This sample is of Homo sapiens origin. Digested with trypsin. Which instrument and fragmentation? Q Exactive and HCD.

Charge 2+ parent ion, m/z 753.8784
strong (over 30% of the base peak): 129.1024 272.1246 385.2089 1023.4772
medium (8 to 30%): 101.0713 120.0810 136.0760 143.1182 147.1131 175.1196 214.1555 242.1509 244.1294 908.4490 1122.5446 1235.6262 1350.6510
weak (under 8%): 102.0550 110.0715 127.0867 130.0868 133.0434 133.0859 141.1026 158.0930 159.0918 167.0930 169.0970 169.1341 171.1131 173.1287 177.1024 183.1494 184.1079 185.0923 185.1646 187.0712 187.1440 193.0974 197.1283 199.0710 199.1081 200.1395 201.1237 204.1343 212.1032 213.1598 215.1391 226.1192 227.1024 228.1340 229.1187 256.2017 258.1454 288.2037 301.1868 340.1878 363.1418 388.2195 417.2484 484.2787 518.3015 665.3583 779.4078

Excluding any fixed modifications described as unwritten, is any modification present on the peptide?
Yes. Reportable: carbamidomethylation on the N-terminus.

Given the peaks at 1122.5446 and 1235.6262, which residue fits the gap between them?
The interval measures 113.0816 and matches leucine or isoleucine (L/I), residue mass 113.0841.

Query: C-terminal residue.
Arginine, R.

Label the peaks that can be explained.
175.1196 is y1 +R, 288.2037 is y2 +L, 417.2484 is y3 +E, 665.3583 is y5 +FT, 779.4078 is y6 +N, 908.4490 is y7 +E, 1023.4772 is y8 +D, 1122.5446 is y9 +V, 1235.6262 is y10 +L, 1350.6510 is y11 +D, 272.1246 is b2 +[+57.0215]-VD, 385.2089 is b3 +L, 484.2787 is b4 +V, 158.0930 is y1-NH3, 129.1024 is a1, 244.1294 is a2, 185.1646 is internal LV-CO, 201.1237 is internal DL-CO, 213.1598 is internal LV, 229.1187 is internal DL, 102.0550 is imm(E), 120.0810 is imm(F)

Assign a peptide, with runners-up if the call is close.
[+57.0215]-VDLVDENFTELR
Assignment confidence: high, 85%

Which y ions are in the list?
y1, y2, y3, y5, y6, y7, y8, y9, y10 and y11.